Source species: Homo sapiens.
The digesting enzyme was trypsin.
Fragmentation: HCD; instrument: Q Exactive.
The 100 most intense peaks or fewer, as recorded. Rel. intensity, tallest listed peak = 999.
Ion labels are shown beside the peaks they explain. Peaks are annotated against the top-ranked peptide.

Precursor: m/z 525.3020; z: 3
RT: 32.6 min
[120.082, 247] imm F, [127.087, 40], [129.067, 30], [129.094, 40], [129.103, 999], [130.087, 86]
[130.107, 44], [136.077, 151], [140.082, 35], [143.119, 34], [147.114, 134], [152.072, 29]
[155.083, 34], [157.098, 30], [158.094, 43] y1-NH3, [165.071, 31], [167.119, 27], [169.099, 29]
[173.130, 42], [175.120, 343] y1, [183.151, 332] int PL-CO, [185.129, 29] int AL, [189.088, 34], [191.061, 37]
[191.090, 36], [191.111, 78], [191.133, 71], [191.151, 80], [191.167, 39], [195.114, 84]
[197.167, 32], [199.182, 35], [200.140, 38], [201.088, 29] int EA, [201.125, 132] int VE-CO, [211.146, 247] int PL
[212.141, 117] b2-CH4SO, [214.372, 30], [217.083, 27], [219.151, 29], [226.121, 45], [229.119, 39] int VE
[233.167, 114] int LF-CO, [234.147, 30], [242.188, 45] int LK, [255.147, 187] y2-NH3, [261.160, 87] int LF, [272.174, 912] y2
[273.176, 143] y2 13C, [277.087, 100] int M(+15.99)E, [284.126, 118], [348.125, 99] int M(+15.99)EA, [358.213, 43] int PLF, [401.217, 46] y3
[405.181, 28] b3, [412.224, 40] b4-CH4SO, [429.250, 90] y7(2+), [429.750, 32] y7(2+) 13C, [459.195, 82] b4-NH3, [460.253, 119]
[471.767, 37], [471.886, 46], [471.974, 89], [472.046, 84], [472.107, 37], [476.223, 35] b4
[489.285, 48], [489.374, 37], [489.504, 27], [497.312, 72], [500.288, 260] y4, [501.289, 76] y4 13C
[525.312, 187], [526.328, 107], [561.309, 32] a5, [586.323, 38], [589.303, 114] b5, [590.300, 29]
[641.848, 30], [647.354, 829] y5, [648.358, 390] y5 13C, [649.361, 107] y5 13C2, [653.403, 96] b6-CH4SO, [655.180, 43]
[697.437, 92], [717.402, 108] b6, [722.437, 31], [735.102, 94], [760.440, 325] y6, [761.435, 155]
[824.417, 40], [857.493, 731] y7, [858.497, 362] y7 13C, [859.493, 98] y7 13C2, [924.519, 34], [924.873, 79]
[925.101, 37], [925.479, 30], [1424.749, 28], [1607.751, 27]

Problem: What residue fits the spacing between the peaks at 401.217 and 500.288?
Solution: Here the gap is 99.071, a match for valine (V) with its residue mass of 99.068.

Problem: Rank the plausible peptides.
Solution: KM(+15.99)EALKPLFVEPR 99%